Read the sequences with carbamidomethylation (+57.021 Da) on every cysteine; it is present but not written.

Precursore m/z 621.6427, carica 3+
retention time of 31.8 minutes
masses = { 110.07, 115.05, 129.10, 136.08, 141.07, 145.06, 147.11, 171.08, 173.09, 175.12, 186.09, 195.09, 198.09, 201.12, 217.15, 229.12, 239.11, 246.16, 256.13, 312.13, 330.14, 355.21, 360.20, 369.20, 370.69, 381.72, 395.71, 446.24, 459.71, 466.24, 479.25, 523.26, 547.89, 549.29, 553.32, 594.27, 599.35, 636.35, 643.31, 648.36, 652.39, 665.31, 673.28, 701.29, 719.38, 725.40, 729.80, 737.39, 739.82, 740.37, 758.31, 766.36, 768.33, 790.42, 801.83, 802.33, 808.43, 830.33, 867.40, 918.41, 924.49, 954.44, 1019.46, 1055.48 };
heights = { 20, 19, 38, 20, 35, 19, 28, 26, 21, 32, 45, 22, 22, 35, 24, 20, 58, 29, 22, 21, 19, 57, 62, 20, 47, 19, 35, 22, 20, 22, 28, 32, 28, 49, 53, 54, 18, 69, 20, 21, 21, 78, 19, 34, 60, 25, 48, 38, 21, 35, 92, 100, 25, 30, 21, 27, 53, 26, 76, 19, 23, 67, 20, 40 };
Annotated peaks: y1 at 147.11 | y5 at 479.25 | y6 at 594.27 | y7 at 665.31 | y8 at 766.36 | y9 at 867.40 | y10 at 954.44 | y11 at 1055.48 | b2 at 239.11 | b5 at 466.24 | b6 at 523.26 | b7 at 636.35 | b8 at 737.39 | b8^2 at 369.20 | b9 at 808.43 | y1-H2O at 129.10 | y2-NH3 at 201.12 | b8-H2O at 719.38 | b8-H2O^2 at 360.20 | b9-H2O at 790.42 | b9-H2O^2 at 395.71 | b10-H2O^2 at 446.24 | GG internal at 115.05 | TA internal at 173.09 | HG internal at 195.09 | immonium H at 110.07
Candidate: THGGLGLTATSTTADSSSAK
How sure: 99%
Modifications: none
Molecular formula: C75H127N23O32
Protein match: Acetylornithine aminotransferase (A0A0F7STN9)
Taxon: Phaffia rhodozyma
Precursor neutral mass: 1861.906 Da
Order taken from the database: T1-H2, G3-L5, S16-A19

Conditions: Material from Phaffia rhodozyma was analysed. Sample details: strain: CBS 6938; material: cells; time: 12 h culture; extract: K-ε-GG ubiquitin remnant peptide enrichment. Digestion of the proteins employed trypsin. Setup: Q Exactive HF-X, HCD.